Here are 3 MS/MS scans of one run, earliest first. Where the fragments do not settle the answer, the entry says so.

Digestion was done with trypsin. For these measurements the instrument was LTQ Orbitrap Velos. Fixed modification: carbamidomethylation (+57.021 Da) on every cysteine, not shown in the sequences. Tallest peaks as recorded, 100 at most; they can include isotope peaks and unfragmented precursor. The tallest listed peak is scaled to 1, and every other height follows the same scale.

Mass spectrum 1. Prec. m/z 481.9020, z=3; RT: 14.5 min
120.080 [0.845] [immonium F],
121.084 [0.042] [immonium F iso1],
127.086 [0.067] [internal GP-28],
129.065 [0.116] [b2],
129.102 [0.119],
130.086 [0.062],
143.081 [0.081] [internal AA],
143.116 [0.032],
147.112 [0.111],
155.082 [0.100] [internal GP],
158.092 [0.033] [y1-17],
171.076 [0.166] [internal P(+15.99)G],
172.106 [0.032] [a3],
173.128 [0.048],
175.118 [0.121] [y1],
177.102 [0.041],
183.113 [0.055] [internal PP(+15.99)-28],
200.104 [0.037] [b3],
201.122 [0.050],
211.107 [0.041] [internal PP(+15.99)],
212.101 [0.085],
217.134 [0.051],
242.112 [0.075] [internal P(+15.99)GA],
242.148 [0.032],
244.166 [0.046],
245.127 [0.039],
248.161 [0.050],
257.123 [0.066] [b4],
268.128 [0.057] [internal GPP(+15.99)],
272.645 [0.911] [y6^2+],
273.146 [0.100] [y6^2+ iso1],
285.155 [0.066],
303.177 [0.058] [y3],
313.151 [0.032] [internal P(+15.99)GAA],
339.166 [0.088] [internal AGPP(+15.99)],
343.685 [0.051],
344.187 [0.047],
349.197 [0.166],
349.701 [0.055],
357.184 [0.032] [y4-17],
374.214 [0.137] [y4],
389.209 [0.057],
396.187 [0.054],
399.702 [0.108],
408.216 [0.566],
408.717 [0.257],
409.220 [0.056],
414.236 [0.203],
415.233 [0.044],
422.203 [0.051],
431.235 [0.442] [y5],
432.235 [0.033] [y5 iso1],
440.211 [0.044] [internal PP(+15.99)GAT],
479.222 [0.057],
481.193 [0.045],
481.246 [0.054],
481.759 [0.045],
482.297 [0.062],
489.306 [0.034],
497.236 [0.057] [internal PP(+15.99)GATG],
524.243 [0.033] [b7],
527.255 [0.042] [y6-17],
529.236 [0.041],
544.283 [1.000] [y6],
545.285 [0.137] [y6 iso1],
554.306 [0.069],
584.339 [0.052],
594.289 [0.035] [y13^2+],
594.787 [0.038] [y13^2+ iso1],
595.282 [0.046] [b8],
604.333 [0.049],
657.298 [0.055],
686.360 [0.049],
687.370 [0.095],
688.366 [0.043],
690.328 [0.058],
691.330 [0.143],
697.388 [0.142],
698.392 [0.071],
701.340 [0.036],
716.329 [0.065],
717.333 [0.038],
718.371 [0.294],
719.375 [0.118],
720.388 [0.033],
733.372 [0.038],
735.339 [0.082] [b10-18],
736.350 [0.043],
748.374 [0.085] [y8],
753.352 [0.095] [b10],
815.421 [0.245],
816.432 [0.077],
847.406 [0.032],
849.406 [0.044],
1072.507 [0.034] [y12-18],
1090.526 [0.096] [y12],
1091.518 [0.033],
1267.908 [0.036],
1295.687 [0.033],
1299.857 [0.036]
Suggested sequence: GAAGPP(+15.99)GATGFP(+15.99)GAAGR (likely)
Measured neutral mass: 1442.684 Da

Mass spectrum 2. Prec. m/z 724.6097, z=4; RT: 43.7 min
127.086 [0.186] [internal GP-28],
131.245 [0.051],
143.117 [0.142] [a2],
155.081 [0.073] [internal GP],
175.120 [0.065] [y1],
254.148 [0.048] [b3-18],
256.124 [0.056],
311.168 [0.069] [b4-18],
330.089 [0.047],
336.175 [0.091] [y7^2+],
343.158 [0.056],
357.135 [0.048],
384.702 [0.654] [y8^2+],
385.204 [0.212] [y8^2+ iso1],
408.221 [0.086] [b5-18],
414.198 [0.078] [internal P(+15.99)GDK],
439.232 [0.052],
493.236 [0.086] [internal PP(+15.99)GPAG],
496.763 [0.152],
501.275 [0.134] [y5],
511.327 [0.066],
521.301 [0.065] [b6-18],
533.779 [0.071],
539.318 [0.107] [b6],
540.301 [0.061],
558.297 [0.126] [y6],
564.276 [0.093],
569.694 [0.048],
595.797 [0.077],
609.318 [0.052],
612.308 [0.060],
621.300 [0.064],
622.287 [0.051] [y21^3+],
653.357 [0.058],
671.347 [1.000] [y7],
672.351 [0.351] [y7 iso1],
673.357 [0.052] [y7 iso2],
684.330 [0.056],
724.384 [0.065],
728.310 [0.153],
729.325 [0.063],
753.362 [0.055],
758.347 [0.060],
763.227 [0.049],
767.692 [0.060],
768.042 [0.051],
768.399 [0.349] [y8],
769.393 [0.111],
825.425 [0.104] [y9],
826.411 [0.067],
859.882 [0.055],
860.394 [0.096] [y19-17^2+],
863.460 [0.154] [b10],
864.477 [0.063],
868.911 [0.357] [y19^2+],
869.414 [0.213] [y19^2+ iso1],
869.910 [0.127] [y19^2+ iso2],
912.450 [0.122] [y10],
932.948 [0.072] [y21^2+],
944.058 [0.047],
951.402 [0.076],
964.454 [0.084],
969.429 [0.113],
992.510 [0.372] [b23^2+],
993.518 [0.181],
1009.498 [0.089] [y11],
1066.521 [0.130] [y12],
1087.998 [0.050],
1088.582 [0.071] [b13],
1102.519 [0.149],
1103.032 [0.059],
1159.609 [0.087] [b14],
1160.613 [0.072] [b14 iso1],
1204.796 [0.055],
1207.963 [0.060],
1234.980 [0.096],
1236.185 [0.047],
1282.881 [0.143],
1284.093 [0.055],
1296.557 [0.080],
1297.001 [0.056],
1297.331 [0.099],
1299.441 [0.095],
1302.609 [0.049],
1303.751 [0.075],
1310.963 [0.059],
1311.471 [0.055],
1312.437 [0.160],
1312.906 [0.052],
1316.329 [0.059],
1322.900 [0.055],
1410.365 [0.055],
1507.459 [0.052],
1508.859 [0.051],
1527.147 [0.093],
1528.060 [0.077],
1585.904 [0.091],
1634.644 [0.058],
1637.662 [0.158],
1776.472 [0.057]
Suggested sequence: GLTGPIGPP(+15.99)GPAGAP(+15.99)GDKGEAGPSGPP(+15.99)GPTGAR (long shot)
Measured neutral mass: 2894.410 Da

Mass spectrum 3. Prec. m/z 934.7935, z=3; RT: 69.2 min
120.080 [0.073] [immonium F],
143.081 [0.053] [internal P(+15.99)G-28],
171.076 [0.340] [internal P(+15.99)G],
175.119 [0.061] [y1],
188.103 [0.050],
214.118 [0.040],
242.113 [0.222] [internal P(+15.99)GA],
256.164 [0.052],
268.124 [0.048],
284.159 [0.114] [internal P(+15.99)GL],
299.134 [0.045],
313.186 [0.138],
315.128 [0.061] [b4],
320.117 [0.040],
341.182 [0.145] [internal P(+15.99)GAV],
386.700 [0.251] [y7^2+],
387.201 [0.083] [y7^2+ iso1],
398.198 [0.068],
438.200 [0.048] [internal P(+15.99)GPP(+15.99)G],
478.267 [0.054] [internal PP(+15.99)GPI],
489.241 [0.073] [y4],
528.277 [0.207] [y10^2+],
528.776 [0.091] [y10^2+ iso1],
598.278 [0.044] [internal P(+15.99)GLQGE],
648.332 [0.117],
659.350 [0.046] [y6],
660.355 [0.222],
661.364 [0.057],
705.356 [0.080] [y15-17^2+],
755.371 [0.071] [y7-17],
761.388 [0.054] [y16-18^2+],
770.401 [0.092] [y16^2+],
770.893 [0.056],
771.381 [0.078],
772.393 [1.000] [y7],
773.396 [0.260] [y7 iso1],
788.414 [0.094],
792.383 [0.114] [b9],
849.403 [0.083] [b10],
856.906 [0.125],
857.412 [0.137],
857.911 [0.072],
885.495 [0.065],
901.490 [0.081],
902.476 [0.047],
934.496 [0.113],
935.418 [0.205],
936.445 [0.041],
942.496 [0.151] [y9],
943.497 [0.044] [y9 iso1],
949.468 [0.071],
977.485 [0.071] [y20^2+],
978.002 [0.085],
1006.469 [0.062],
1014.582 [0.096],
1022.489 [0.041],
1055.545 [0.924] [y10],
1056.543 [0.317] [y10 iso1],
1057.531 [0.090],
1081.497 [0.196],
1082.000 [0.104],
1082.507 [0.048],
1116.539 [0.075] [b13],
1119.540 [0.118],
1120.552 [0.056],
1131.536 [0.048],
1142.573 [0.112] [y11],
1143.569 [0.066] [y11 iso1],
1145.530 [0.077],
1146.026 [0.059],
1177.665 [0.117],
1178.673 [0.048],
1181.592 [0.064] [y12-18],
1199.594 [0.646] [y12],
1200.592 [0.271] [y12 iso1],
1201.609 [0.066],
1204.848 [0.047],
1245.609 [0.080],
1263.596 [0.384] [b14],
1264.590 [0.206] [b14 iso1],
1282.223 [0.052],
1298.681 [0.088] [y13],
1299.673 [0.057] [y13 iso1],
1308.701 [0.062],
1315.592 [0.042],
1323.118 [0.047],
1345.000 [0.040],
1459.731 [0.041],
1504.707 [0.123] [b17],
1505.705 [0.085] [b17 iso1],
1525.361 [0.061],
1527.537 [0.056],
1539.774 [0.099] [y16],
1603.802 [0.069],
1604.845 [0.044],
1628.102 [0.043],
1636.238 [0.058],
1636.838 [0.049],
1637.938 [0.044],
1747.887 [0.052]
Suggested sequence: GSP(+15.99)GPP(+15.99)GPIGPP(+15.99)GFP(+15.99)GAVGSP(+15.99)GLP(+15.99)GLQGER (toss-up); else GSPGP(+15.99)P(+15.99)GPIGPP(+15.99)GFP(+15.99)GAVGSP(+15.99)GLP(+15.99)GLQGER (long shot)
Measured neutral mass: 2801.359 Da